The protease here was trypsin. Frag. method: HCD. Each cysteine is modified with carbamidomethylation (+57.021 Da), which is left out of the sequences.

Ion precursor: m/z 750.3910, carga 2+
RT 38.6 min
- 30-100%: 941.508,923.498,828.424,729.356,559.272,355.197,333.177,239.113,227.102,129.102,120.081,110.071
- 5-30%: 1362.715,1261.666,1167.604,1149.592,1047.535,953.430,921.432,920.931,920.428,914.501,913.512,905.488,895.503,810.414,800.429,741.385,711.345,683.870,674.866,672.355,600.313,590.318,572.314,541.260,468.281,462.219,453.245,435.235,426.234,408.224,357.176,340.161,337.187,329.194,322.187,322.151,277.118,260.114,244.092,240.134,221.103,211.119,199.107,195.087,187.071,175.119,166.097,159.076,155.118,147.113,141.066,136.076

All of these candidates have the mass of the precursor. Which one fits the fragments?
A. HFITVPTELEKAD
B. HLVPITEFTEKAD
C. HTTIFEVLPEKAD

Choice C, HTTIFEVLPEKAD. Matching b and y ions: 5 for A, 5 for B and 16 for C.

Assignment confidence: very strong, 99%
Explained peaks: 110.071 imm. H, 559.272 y5, 355.197 int PEK, 239.113 b2, 828.424 b7, 941.508 b8, 333.177 y3, 120.081 imm. F, 227.102 int PE, 923.498 b8-H2O, 729.356 b6, 810.414 b7-H2O, 426.234 int PEKA, 1261.666 y11, 187.071 y2-H2O, 741.385 p-H2O(2+), 672.355 y6, 435.235 b4-H2O, 453.245 b4, 674.866 b12-H2O(2+), 800.429 a7, 211.119 a2, 1047.535 y9, 1362.715 y12, 600.313 b5, 711.345 b6-H2O, 1167.604 b10, 199.107 int PE-CO, 337.187 int PEK-H2O, 221.103 b2-H2O, 913.512 a8, 322.151 b3-H2O, 468.281 int LPEK, 1149.592 b10-H2O, 340.161 b3, 277.118 int FE, 683.870 b12(2+), 462.219 y4, 541.260 y5-H2O, 572.314 a5